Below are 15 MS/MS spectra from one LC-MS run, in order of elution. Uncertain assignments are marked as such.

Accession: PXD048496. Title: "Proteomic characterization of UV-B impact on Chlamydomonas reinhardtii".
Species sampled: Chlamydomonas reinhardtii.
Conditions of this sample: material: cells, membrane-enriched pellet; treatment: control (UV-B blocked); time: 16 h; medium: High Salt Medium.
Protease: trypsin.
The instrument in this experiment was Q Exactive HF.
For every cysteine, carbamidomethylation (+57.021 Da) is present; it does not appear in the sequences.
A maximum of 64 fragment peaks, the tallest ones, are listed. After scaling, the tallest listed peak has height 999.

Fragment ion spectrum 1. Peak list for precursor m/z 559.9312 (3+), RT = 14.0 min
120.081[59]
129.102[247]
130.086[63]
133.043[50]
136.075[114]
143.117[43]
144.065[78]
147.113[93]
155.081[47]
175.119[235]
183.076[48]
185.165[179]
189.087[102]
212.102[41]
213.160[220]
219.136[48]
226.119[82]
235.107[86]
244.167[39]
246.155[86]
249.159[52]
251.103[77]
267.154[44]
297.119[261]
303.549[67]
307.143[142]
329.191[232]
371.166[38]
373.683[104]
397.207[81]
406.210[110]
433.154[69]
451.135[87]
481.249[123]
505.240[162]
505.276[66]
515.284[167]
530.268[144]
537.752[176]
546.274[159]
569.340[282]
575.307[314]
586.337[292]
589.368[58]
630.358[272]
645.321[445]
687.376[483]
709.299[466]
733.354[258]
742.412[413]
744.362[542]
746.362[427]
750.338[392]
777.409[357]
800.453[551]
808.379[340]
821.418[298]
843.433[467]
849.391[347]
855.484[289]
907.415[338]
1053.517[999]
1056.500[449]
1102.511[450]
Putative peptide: unassigned

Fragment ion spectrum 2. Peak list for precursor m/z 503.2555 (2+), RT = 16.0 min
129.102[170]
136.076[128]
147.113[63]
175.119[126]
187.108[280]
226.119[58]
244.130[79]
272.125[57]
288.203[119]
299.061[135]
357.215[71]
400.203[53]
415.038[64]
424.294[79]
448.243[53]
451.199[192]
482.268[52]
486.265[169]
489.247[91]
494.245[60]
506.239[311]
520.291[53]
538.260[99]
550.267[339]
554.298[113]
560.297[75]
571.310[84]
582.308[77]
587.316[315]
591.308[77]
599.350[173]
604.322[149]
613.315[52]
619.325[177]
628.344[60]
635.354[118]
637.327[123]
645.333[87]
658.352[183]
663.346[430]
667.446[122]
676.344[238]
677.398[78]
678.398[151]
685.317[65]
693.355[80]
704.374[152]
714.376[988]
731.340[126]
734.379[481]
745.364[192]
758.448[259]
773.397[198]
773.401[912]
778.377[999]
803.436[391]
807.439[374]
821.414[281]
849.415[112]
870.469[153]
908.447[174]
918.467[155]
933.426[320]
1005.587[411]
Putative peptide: AGVDLVM(+15.99)ER (0.85); something unlisted (0.15)
Cleavages seen: 5 of 8; Species: Chlamydomonas reinhardtii
Interpreted peaks: 175.119 is y1, 451.199 is y3, 550.267 is y4, 663.346 is y5, 778.377 is y6, 486.265 is y4-CH4SO, 599.350 is y5-CH4SO, 645.333 is y5-H2O, 714.376 is y6-CH4SO, 870.469 is y8-CH4SO, 494.245 is precursor-H2O++
Further peaks fit a co-eluting peptide: DVDKLCPGLCQAK, 3+, precursor 501.91. Ions: 147.113 is y1, 506.239 is y4, 571.310 is b5, 619.325 is y5, 676.344 is y6, 731.340 is b6, 773.397 is y7, 933.426 is y8

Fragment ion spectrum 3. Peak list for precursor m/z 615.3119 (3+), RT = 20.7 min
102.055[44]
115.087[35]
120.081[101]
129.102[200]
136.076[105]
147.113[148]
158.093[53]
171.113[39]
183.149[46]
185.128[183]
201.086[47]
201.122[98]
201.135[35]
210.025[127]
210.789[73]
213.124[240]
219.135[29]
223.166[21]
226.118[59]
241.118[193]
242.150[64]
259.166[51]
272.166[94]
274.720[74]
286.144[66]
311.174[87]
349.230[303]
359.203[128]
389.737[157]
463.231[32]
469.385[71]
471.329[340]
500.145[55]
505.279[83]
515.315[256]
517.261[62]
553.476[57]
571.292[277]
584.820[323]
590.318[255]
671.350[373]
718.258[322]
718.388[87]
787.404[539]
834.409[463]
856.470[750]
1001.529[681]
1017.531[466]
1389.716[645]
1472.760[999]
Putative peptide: no reliable match

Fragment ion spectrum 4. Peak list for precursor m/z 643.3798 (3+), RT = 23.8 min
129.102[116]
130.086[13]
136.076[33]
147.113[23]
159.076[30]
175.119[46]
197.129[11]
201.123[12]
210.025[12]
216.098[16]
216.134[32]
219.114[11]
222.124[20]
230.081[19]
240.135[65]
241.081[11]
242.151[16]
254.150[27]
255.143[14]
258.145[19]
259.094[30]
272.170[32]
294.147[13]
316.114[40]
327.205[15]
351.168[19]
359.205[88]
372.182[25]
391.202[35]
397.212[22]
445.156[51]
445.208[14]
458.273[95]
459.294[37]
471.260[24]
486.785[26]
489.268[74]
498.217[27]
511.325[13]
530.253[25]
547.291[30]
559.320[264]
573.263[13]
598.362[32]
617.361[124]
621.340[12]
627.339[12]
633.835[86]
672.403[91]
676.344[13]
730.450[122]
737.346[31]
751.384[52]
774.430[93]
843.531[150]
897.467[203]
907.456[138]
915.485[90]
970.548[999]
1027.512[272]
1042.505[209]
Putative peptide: VTGNLIVCIDRATRLVK (0.30); something unlisted (0.70)
Interpreted peaks: 147.113 is y1, 201.123 is b2, 258.145 is b3, 372.182 is b4, 598.362 is b6, 970.548 is b9, 621.340 is b11++, 129.102 is y1-H2O, 130.086 is y1-NH3, 240.135 is b3-H2O

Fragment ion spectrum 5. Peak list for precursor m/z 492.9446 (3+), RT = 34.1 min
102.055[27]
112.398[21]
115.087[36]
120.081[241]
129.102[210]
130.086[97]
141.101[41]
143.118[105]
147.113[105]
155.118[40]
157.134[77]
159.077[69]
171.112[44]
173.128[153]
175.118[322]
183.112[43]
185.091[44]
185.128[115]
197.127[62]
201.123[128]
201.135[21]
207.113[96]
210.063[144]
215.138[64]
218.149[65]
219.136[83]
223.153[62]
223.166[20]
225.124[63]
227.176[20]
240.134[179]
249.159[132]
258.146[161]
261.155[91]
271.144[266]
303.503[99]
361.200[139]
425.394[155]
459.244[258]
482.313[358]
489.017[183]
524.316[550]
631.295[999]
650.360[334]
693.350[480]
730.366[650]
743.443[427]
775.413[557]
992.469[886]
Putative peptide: KQPAVFLSGPSFAK (0.75); something unlisted (0.25)
Interpreted peaks: 147.113 is y1, 218.149 is y2, 183.112 is y3++, 693.350 is y7, 524.316 is b5, 129.102 is y1-H2O, 130.086 is y1-NH3, 201.123 is y2-NH3, 240.134 is b2-NH3

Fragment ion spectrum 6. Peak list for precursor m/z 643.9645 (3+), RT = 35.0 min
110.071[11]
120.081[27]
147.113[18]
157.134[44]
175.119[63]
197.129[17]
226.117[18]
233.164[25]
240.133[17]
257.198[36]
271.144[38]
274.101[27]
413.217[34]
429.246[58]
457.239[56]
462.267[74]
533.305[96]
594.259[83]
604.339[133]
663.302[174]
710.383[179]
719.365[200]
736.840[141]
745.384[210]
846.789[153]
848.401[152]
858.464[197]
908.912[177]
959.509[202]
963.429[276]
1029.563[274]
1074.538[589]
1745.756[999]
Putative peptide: no peptide assigned

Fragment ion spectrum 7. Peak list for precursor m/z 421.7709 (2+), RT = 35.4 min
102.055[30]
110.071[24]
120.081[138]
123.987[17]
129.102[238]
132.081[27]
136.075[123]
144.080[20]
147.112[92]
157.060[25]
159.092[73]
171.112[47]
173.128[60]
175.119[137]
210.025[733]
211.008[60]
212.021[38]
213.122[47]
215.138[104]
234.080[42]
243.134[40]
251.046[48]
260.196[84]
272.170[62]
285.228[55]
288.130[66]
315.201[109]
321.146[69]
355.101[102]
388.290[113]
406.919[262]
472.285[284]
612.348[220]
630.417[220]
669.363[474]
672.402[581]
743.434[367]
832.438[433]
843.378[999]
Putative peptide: (+42.01)-GILEKIK (0.55); something unlisted (0.45)
Interpreted peaks: 147.112 is y1, 260.196 is y2, 388.290 is y3, 630.417 is y5, 213.122 is b2, 129.102 is y1-H2O, 102.055 is immonium E

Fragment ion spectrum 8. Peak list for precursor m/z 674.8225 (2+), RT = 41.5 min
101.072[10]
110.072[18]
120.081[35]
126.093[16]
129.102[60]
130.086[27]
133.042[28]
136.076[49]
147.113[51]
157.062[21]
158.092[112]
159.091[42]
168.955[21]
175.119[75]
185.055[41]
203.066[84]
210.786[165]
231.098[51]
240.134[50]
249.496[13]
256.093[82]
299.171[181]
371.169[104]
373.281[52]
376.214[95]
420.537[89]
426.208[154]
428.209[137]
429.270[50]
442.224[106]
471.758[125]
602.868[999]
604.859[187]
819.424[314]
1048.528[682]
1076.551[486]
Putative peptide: no confident match

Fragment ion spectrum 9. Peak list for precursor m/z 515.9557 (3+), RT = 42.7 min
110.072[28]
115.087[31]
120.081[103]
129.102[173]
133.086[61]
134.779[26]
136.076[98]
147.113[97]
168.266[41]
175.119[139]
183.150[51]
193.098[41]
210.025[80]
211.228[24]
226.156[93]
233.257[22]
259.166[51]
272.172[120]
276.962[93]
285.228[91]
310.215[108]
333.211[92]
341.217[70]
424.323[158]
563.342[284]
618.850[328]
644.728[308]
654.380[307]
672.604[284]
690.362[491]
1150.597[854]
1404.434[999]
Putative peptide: VAPKFEALDLESVK (0.75); something unlisted (0.25)
Interpreted peaks: 147.113 is y1, 333.211 is y3, 690.362 is y6, 1150.597 is y10, 272.172 is b5++, 129.102 is y1-H2O, 120.081 is immonium F

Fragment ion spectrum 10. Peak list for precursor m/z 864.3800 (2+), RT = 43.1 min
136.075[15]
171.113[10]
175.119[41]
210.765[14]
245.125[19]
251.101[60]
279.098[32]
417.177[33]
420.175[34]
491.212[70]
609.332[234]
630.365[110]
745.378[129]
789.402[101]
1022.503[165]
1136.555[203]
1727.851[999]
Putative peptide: unassigned

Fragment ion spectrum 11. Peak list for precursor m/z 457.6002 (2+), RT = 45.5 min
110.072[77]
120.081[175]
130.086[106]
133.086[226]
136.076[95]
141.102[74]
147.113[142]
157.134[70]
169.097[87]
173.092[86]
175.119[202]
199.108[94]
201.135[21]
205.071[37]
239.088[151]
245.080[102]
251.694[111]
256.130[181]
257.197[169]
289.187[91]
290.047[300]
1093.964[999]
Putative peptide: no confident match

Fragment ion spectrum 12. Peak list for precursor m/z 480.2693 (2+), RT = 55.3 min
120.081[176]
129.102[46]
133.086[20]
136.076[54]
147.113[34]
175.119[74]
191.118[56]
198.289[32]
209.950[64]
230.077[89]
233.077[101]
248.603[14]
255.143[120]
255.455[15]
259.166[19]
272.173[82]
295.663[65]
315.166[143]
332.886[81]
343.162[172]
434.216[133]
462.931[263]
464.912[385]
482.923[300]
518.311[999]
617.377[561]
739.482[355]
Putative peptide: not identified

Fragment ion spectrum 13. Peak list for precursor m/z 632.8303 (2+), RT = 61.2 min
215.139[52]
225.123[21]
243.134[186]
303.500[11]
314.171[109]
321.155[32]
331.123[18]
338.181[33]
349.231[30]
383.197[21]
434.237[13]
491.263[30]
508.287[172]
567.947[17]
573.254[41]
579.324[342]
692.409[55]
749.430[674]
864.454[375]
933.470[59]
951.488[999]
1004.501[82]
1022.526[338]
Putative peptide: not identified

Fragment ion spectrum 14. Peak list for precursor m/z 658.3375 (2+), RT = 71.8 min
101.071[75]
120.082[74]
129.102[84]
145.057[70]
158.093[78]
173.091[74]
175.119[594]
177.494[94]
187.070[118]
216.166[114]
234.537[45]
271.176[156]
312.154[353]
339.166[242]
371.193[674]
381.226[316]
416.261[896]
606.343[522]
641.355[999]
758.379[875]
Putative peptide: none found

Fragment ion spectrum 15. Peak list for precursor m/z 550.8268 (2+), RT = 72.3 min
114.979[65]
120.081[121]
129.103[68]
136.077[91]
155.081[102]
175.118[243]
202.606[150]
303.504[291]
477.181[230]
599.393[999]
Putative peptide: GPFSLPLTLR (0.75); something unlisted (0.25)
Interpreted peaks: 175.118 is y1, 599.393 is y5, 155.081 is b2, 120.081 is immonium F